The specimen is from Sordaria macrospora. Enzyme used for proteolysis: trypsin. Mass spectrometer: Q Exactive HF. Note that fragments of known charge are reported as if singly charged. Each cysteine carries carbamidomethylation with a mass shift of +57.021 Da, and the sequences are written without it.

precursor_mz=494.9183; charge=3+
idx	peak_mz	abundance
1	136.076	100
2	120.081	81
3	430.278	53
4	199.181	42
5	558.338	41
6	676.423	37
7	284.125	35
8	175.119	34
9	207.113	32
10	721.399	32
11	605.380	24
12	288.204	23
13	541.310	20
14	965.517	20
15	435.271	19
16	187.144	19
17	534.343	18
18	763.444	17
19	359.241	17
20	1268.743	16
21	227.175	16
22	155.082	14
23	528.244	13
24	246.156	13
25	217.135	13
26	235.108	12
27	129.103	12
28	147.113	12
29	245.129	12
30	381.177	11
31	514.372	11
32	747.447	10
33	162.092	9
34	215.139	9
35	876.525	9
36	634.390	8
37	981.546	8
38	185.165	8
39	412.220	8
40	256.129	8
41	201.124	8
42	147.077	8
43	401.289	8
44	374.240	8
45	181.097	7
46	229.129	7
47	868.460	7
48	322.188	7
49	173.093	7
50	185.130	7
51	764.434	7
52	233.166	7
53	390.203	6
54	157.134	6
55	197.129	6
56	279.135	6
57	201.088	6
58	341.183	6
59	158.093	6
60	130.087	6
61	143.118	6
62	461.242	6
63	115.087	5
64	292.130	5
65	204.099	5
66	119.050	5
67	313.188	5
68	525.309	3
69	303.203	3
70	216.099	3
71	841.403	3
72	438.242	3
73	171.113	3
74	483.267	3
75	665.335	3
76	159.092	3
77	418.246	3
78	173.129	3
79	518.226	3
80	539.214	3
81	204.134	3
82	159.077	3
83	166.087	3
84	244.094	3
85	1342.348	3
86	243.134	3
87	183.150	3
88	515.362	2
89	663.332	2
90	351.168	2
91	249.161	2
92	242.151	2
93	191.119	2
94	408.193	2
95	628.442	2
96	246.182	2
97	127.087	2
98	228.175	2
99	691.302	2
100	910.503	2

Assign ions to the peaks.
175.119 → y1 +R
246.156 → y2 +A
359.241 → y3 +I
430.278 → y4 +A
558.338 → y5 +Q
721.399 → y6 +Y
965.517 → y8 +PF
483.267 → y8^2
235.108 → b2 +FS
518.226 → b5 +PGE
158.093 → y1-17
229.129 → y2-17
541.310 → y5-17
207.113 → a2
127.087 → int(PG-28)
155.082 → int(PG)
157.134 → int(AI-28)
185.130 → int(AI)
217.135 → int(PF-28)
245.129 → int(PF)
284.125 → int(PGE)
292.130 → int(YQ)
313.188 → int(QAI)
381.177 → int(PGEP)
408.193 → int(PFY)
528.244 → int(PGEPF)
120.081 → Imm-F
136.076 → Imm-Y

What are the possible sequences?
  FSPGEPFYQAIAR | very high, 99%

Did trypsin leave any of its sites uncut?
None present.

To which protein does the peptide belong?
Sterol 24-C-methyltransferase (SMACR_01214, A0A8S8ZPV5), residues 106 to 118.

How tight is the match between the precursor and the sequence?
The m/z should be 494.9174 in theory, so the error is +1.9 ppm.

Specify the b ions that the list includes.
b2 and b5.